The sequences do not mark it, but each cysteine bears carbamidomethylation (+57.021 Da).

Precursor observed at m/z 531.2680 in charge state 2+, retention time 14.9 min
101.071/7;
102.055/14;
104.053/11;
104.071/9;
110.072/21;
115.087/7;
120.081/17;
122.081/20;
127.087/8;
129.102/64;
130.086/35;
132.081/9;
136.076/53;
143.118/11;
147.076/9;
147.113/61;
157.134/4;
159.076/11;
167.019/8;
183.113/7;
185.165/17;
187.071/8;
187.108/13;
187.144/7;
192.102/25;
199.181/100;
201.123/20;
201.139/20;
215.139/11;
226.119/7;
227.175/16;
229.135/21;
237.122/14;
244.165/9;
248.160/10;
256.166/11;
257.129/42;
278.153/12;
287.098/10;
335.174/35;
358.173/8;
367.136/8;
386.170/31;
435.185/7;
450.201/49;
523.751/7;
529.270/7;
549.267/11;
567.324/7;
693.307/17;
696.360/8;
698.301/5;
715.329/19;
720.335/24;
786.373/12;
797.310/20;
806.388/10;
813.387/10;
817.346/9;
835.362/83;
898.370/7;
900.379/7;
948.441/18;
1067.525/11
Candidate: IIDGNVN[+0.9840]GMK (prob. 99%)
PTMs: deamidation on N7
Intensity explained: 45%
Bond coverage: 8 of 9
Precursor neutral mass: 1060.521 Da
Order not fixed by the main ion series: G4-N5
Matched peaks: imm(M) 104.053, y1-H2O 129.102, y1-NH3 130.086, y1 147.113, a2 199.181, b2 227.175, y2 278.153, internal-DGN 287.098, y3 335.174, y4 450.201, y5 549.267, y7 720.335, y8-H2O 817.346, y8 835.362, y9 948.441

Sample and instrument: Source species: Homo sapiens. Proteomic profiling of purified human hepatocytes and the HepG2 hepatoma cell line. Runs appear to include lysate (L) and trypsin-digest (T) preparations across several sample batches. Sample details: method: Q Exactive, LC-MS/MS. Digestion enzyme: trypsin. How were the ions fragmented? By HCD.